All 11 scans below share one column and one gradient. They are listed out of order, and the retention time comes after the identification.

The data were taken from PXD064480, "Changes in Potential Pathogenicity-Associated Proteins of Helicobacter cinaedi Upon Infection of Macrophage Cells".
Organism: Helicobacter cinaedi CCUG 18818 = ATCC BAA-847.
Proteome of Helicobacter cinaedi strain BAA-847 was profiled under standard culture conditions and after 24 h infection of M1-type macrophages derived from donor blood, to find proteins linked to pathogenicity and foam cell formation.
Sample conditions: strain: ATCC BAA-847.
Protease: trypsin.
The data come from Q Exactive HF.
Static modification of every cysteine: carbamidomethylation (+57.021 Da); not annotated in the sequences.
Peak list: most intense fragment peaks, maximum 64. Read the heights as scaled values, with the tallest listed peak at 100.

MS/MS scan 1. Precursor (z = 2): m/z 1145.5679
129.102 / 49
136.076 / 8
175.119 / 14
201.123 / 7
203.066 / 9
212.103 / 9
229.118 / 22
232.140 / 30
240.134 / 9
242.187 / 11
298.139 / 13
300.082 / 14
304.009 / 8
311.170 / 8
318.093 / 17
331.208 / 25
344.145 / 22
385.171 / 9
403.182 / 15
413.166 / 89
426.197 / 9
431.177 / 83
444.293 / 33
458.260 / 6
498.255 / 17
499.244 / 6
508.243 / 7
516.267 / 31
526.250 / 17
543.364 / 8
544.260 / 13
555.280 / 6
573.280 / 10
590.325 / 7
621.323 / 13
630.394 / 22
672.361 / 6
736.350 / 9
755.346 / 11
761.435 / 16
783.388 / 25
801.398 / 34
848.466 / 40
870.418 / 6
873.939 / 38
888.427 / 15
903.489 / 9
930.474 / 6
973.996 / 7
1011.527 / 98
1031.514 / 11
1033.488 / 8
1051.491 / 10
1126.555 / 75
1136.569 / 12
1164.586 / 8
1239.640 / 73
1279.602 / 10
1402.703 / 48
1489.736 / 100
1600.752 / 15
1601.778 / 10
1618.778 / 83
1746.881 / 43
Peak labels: 175.119 is y1 | 232.140 is y2 | 331.208 is y3 | 444.293 is y4 | 543.364 is y5 | 630.394 is y6 | 761.435 is y7 | 848.466 is y8 | 1011.527 is y9 | 1126.555 is y10 | 1239.640 is y11 | 1402.703 is y12 | 1489.736 is y13 | 1618.778 is y14 | 1746.881 is y15 | 873.939 is y15^2 | 930.474 is y16^2 | 973.996 is y17^2 | 1031.514 is y18^2 | 229.118 is b2 | 344.145 is b3 | 431.177 is b4 | 544.260 is b5 | 672.361 is b6 | 801.398 is b7 | 888.427 is b8 | 1051.491 is b9 | 1164.586 is b10 | 1279.602 is b11 | 1600.752 is y14-H2O | 413.166 is b4-H2O | 526.250 is b5-H2O | 783.388 is b7-H2O | 870.418 is b8-H2O | 1033.488 is b9-H2O | 201.123 is a2 | 403.182 is a4 | 516.267 is a5 | 1136.569 is prec-H2O^2 | 203.066 is internal-DS | 242.187 is internal-IK | 300.082 is internal-DDS-H2O | 318.093 is internal-DDS | 458.260 is internal-SIKE | 508.243 is internal-KESY | 136.076 is imm Y
Sequence: IDDSIKESYLDYSMSVIVGR, probability 99%
Recorded at 115.1 min

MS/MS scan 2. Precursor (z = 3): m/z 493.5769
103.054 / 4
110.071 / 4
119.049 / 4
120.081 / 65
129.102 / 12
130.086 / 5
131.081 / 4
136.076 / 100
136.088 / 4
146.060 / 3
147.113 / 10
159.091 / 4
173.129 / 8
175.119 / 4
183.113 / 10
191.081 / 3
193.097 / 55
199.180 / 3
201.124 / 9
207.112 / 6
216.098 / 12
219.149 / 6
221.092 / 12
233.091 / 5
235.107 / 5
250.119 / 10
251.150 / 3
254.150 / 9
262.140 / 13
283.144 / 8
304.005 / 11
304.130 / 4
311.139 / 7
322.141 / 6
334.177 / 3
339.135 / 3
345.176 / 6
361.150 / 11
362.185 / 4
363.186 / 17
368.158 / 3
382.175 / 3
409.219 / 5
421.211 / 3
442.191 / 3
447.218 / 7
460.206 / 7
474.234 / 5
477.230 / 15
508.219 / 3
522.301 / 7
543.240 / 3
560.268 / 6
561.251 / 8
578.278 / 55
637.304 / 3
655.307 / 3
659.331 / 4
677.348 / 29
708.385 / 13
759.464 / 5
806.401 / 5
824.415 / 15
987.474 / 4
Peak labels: 147.113 is y1 | 262.140 is y2 | 363.186 is y3 | 477.230 is y4 | 578.278 is y5 | 677.348 is y6 | 824.415 is y7 | 987.474 is y8 | 221.092 is b2 | 334.177 is b3 | 421.211 is b4 | 655.307 is b6 | 129.102 is y1-H2O | 130.086 is y1-NH3 | 345.176 is y3-H2O | 460.206 is y4-NH3 | 560.268 is y5-H2O | 561.251 is y5-NH3 | 659.331 is y6-H2O | 806.401 is y7-H2O | 474.234 is b5-H2O | 637.304 is b6-H2O | 193.097 is a2 | 173.129 is internal-LS-CO | 183.113 is internal-LS-H2O | 201.124 is internal-LS | 207.112 is internal-AY-CO | 216.098 is internal-TN | 235.107 is internal-AY | 283.144 is internal-YF-CO | 304.130 is internal-SAY-H2O | 311.139 is internal-YF | 322.141 is internal-SAY | 382.175 is internal-AYF | 120.081 is imm F | 136.076 is imm Y
Sequence: GYLSAYFVTNTDK, probability 99%
Recorded at 95.5 min

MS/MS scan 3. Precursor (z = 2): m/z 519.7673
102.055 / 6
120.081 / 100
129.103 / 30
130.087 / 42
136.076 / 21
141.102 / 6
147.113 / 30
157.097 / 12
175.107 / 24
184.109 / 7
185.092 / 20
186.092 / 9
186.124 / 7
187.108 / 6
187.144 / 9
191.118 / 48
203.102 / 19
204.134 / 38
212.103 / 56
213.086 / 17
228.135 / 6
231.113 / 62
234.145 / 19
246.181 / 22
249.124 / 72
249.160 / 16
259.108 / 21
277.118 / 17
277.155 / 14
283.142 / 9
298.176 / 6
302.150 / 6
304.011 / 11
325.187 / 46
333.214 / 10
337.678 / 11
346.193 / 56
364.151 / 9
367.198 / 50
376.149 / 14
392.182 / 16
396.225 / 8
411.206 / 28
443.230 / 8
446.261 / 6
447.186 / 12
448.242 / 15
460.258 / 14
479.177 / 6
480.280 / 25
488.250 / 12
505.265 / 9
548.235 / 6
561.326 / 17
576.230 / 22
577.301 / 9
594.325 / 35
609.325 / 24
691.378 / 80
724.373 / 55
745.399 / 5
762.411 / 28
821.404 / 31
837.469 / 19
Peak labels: 147.113 is y1 | 204.134 is y2 | 367.198 is y3 | 480.280 is y4 | 594.325 is y5 | 691.378 is y6 | 346.193 is y6^2 | 762.411 is y7 | 277.118 is b2 | 129.103 is y1-H2O | 130.087 is y1-NH3 | 186.124 is y2-H2O | 187.108 is y2-NH3 | 577.301 is y5-NH3 | 337.678 is y6-NH3^2 | 259.108 is b2-H2O | 102.055 is a1 | 249.124 is a2 | 184.109 is internal-PN-CO | 212.103 is internal-PN | 228.135 is internal-NL | 249.160 is internal-LY-CO | 277.155 is internal-LY | 283.142 is internal-APN | 325.187 is internal-PNL | 396.225 is internal-APNL | 488.250 is internal-PNLY | 120.081 is imm F | 136.076 is imm Y
Sequence: EFAPNLYGK, probability 99%
Looks chimeric with: TTIYIDVSK [z=2] - 203.102 is b2 | 234.145 is y2 | 333.214 is y3 | 448.242 is y4 | 561.326 is y5 | 837.469 is y7
Recorded at 66.8 min

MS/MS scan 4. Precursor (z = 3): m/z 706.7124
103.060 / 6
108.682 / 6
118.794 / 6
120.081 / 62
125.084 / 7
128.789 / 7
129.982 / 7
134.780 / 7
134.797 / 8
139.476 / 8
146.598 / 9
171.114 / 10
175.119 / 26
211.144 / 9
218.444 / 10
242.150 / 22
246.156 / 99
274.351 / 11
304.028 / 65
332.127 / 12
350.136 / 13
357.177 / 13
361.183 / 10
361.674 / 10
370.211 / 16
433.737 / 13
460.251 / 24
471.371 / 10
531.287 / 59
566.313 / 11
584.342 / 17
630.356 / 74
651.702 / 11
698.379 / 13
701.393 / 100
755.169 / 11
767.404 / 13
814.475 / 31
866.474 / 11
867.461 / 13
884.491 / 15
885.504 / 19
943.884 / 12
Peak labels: 175.119 is y1 | 246.156 is y2 | 361.183 is y3 | 460.251 is y4 | 531.287 is y5 | 630.356 is y6 | 701.393 is y7 | 814.475 is y8 | 885.504 is y9 | 242.150 is b2 | 370.211 is b3 | 584.342 is b5 | 698.379 is b6 | 884.491 is b8 | 767.404 is b7-H2O | 866.474 is b8-H2O | 867.461 is b8-NH3 | 171.114 is internal-AV | 332.127 is internal-FSD-H2O | 350.136 is internal-FSD | 357.177 is internal-AVDA | 120.081 is imm F
Sequence: IQQTLNSVFSDAIAVAVDAR, probability 99%
Recorded at 122.1 min

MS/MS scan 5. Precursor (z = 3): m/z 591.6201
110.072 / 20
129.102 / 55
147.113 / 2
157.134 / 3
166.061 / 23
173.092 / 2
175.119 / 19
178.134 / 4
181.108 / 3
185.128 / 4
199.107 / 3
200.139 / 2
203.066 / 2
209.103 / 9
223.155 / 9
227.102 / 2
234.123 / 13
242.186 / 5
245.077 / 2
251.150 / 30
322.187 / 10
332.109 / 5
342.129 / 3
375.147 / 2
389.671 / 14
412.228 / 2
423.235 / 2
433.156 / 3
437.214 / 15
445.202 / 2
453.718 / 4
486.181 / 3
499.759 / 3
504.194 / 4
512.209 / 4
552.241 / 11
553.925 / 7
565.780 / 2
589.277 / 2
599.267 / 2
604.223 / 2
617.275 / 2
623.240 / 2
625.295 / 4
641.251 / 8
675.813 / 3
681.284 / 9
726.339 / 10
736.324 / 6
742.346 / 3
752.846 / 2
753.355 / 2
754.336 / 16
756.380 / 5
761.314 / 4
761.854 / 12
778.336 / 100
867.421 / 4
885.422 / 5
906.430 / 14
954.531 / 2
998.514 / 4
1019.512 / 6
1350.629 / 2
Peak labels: 175.119 is y1 | 437.214 is y3 | 552.241 is y4 | 681.284 is y5 | 778.336 is y6 | 389.671 is y6^2 | 906.430 is y7 | 453.718 is y7^2 | 1019.512 is y8 | 675.813 is y11^2 | 726.339 is y12^2 | 761.854 is y13^2 | 553.925 is y14^3 | 251.150 is b2 | 322.187 is b3 | 423.235 is b4 | 625.295 is b6 | 754.336 is b7 | 867.421 is b8 | 761.314 is y6-NH3 | 445.202 is y7-NH3^2 | 565.780 is y9-H2O^2 | 752.846 is y13-H2O^2 | 736.324 is b7-H2O | 223.155 is a2 | 173.092 is internal-AT | 181.108 is internal-HA-CO | 199.107 is internal-PE-CO | 203.066 is internal-SD | 209.103 is internal-HA | 227.102 is internal-PE | 242.186 is internal-LK | 245.077 is internal-DE | 332.109 is internal-SDE | 342.129 is internal-PED | 433.156 is internal-TSDE | 604.223 is internal-PEDFD | 110.072 is imm H
Sequence: IHATSDELKPEDFDR, probability 99%
Recorded at 54.6 min

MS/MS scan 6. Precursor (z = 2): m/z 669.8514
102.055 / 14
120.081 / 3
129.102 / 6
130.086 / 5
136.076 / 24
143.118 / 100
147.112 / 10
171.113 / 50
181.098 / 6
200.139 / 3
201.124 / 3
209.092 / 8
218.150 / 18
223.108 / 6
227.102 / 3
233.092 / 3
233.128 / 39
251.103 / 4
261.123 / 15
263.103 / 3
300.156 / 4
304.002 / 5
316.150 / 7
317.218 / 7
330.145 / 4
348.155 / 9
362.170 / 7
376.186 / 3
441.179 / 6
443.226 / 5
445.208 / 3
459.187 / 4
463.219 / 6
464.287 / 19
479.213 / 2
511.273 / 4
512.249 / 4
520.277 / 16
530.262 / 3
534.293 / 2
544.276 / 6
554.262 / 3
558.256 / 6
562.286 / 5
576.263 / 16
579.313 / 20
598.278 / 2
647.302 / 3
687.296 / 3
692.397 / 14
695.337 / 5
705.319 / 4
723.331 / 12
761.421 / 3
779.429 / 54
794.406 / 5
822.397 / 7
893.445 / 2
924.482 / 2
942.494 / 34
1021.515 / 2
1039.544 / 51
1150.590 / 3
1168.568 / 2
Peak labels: 147.112 is y1 | 218.150 is y2 | 317.218 is y3 | 464.287 is y4 | 579.313 is y5 | 692.397 is y6 | 779.429 is y7 | 942.494 is y8 | 1039.544 is y9 | 520.277 is y9^2 | 171.113 is b2 | 300.156 is b3 | 647.302 is b6 | 129.102 is y1-H2O | 130.086 is y1-NH3 | 200.139 is y2-H2O | 201.124 is y2-NH3 | 562.286 is y5-NH3 | 761.421 is y7-H2O | 924.482 is y8-H2O | 511.273 is y9-H2O^2 | 143.118 is a2 | 209.092 is internal-EP-H2O | 223.108 is internal-YS-CO | 227.102 is internal-EP | 233.092 is internal-YS-H2O | 233.128 is internal-PY-CO | 251.103 is internal-YS | 261.123 is internal-PY | 263.103 is internal-DF | 316.150 is internal-SLD | 330.145 is internal-PYS-H2O | 348.155 is internal-PYS | 362.170 is internal-DFV | 376.186 is internal-LDF | 463.219 is internal-SLDF | 479.213 is internal-YSLD | 576.263 is internal-PYSLD | 723.331 is internal-PYSLDF | 102.055 is imm E | 120.081 is imm F | 136.076 is imm Y
Sequence: GLEPYSLDFVAK, probability 99%
Recorded at 105.3 min

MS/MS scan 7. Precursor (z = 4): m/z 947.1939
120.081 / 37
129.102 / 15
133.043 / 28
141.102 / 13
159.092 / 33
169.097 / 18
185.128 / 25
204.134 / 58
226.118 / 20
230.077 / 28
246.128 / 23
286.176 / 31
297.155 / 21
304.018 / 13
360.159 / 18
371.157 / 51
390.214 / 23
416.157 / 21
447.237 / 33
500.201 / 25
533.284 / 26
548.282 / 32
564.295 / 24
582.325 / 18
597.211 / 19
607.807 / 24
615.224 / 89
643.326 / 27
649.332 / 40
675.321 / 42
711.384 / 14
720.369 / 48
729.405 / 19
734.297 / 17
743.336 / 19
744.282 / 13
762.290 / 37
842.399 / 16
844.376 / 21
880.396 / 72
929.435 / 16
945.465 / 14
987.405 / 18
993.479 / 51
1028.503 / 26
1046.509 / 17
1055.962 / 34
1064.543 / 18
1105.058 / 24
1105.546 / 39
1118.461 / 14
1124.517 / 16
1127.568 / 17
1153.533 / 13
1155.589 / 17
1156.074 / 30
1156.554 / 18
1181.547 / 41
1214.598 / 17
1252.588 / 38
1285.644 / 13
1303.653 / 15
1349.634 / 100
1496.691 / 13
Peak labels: 204.134 is y2 | 390.214 is y3 | 447.237 is y4 | 548.282 is y5 | 649.332 is y6 | 720.369 is y7 | 880.396 is y8 | 993.479 is y9 | 1124.517 is y10 | 1181.547 is y11 | 1252.588 is y12 | 1349.634 is y13 | 675.321 is y13^2 | 1496.691 is y14 | 1055.962 is y20^2 | 185.128 is b2 | 286.176 is b3 | 582.325 is b6 | 945.465 is b9 | 1046.509 is b10 | 1303.653 is b13 | 129.102 is y1-H2O | 711.384 is b7-H2O | 1028.503 is b10-H2O | 1127.568 is b11-H2O | 1214.598 is b12-H2O | 1285.644 is b13-H2O | 141.102 is internal-PA-CO | 169.097 is internal-PA | 226.118 is internal-PAG | 297.155 is internal-PAQ | 371.157 is internal-PSAD | 500.201 is internal-PSADE | 615.224 is internal-PSADED | 120.081 is imm F | 133.043 is imm C(cam) | 159.092 is imm W
Sequence: LATPAQFSETVSAVCLPSADEDFPAGMLCATTGWGK, probability 99%
Recorded at 123.4 min

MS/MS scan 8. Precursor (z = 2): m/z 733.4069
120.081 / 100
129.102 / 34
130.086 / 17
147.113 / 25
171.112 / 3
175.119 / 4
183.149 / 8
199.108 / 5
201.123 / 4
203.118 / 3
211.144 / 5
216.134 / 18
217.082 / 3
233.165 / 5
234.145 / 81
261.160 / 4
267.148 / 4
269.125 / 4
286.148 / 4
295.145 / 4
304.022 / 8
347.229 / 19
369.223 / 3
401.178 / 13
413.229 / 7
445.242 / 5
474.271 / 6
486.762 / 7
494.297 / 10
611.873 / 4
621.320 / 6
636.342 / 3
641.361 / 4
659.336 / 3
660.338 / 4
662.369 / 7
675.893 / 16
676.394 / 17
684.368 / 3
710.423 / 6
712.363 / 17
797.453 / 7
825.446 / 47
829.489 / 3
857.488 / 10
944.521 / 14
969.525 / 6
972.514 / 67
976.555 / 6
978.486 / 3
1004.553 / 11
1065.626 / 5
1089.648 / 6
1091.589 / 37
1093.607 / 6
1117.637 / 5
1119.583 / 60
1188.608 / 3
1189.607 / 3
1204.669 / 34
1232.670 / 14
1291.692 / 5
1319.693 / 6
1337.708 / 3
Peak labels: 147.113 is y1 | 234.145 is y2 | 347.229 is y3 | 494.297 is y4 | 641.361 is y5 | 1065.626 is y9 | 675.893 is y11^2 | 401.178 is b3 | 712.363 is b6 | 825.446 is b7 | 413.229 is b7^2 | 972.514 is b8 | 486.762 is b8^2 | 1119.583 is b9 | 1232.670 is b10 | 1319.693 is b11 | 129.102 is y1-H2O | 130.086 is y1-NH3 | 216.134 is y2-H2O | 217.082 is a2 | 684.368 is a6 | 797.453 is a7 | 944.521 is a8 | 1091.589 is a9 | 1204.669 is a10 | 171.112 is internal-PT-CO | 199.108 is internal-PT | 201.123 is internal-IS | 233.165 is internal-LF-CO | 261.160 is internal-LF | 267.148 is internal-FF-CO | 295.145 is internal-FF | 120.081 is imm F | 676.394 is y11^2 iso1
Sequence: DERPTLLFFISK, probability 99%
Recorded at 114.8 min

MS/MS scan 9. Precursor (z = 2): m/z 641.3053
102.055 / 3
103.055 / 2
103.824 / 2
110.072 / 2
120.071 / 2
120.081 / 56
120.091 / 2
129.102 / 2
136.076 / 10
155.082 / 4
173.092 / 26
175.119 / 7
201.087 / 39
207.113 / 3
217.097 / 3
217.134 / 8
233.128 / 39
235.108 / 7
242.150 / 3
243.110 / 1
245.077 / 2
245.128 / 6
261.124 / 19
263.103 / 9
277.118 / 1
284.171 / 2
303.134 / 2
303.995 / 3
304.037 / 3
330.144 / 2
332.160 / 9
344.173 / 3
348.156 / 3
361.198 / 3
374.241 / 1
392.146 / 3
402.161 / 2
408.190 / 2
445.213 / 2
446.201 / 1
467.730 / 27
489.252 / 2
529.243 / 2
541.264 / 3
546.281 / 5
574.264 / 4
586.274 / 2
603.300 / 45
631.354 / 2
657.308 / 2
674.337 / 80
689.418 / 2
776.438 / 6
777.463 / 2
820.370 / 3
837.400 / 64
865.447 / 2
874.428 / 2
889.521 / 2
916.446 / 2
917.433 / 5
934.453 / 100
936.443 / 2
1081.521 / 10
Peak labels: 175.119 is y1 | 361.198 is y2 | 489.252 is y3 | 546.281 is y4 | 603.300 is y5 | 674.337 is y6 | 837.400 is y7 | 934.453 is y8 | 467.730 is y8^2 | 1081.521 is y9 | 541.264 is y9^2 | 201.087 is b2 | 348.156 is b3 | 445.213 is b4 | 344.173 is y2-NH3 | 586.274 is y5-NH3 | 657.308 is y6-NH3 | 820.370 is y7-NH3 | 917.433 is y8-NH3 | 330.144 is b3-H2O | 173.092 is a2 | 207.113 is internal-YA-CO | 217.134 is internal-FP-CO | 233.128 is internal-PY-CO | 235.108 is internal-YA | 243.110 is internal-GGQ | 245.128 is internal-FP | 261.124 is internal-PY | 277.118 is internal-EF | 332.160 is internal-PYA | 408.190 is internal-FPY | 446.201 is internal-PYAGG | 574.264 is internal-PYAGGQ | 102.055 is imm E | 120.081 is imm F | 136.076 is imm Y
Sequence: AEFPYAGGQWR, probability 99%
Recorded at 83.1 min

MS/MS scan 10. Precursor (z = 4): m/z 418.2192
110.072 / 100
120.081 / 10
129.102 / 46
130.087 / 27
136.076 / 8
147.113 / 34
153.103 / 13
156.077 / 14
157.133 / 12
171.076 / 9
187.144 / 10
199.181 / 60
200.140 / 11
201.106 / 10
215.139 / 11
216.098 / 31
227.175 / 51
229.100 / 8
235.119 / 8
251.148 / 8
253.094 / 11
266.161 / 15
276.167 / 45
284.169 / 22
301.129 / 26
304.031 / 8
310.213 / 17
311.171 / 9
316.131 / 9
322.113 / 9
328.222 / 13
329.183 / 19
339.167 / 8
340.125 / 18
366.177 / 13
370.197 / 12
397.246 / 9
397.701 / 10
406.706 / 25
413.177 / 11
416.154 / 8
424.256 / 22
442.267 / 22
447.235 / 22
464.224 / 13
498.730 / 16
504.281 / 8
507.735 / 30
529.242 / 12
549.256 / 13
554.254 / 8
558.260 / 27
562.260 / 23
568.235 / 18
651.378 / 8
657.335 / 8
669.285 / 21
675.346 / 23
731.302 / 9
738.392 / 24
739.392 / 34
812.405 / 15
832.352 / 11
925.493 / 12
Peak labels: 147.113 is y1 | 284.169 is y2 | 447.235 is y3 | 562.260 is y4 | 675.346 is y5 | 812.405 is y6 | 406.706 is y6^2 | 464.224 is y7^2 | 507.735 is y8^2 | 558.260 is y9^2 | 227.175 is b2 | 328.222 is b3 | 442.267 is b4 | 129.102 is y1-H2O | 130.087 is y1-NH3 | 266.161 is y2-H2O | 657.335 is y5-H2O | 397.701 is y6-H2O^2 | 498.730 is y8-H2O^2 | 549.256 is y9-H2O^2 | 310.213 is b3-H2O | 424.256 is b4-H2O | 199.181 is a2 | 187.144 is internal-LT-CO | 215.139 is internal-LT | 216.098 is internal-TN | 251.148 is internal-HL | 253.094 is internal-DH | 301.129 is internal-YH | 311.171 is internal-LTN-H2O | 322.113 is internal-SDH-H2O | 329.183 is internal-LTN | 340.125 is internal-SDH | 366.177 is internal-DHL | 416.154 is internal-DYH | 529.242 is internal-HLDY | 110.072 is imm H | 136.076 is imm Y
Sequence: ILTNITSDHLDYHK, probability 99%
Recorded at 59.9 min

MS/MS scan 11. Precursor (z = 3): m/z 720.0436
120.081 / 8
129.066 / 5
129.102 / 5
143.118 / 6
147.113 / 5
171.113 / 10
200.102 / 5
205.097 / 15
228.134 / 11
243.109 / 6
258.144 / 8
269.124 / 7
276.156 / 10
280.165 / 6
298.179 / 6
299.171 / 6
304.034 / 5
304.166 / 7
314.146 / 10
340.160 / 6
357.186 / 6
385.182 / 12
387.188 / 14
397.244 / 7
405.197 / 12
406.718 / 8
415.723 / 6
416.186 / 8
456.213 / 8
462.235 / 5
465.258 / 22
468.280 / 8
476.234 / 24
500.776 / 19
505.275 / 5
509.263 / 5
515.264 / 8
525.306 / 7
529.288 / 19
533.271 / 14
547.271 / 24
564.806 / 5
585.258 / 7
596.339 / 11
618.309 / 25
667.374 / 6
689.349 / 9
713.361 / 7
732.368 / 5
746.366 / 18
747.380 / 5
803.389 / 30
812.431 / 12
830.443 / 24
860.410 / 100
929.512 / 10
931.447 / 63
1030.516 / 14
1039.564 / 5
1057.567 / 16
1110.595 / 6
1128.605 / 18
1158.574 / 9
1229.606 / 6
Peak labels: 147.113 is y1 | 276.156 is y2 | 405.197 is y3 | 476.234 is y4 | 547.271 is y5 | 618.309 is y6 | 689.349 is y7 | 746.366 is y8 | 803.389 is y9 | 860.410 is y10 | 931.447 is y11 | 1030.516 is y12 | 1158.574 is y14 | 1229.606 is y15 | 205.097 is b2 | 304.166 is b3 | 462.235 is b5 | 533.271 is b6 | 830.443 is b9 | 929.512 is b10 | 1057.567 is b12 | 1128.605 is b13 | 129.102 is y1-H2O | 258.144 is y2-H2O | 387.188 is y3-H2O | 515.264 is b6-H2O | 713.361 is b8-H2O | 812.431 is b9-H2O | 1039.564 is b12-H2O | 1110.595 is b13-H2O | 505.275 is a6 | 129.066 is internal-AG | 143.118 is internal-VA-CO | 171.113 is internal-VA | 200.102 is internal-AGA | 228.134 is internal-VAG | 243.109 is internal-AGGG | 280.165 is internal-PTV-H2O | 298.179 is internal-PTV | 299.171 is internal-VAGA | 397.244 is internal-PTVV | 468.280 is internal-PTVVA | 525.306 is internal-PTVVAG | 120.081 is imm F
Sequence: FGVSAAPTVVAGAVAGGGAAAAEEK, probability 99%
Recorded at 99.5 min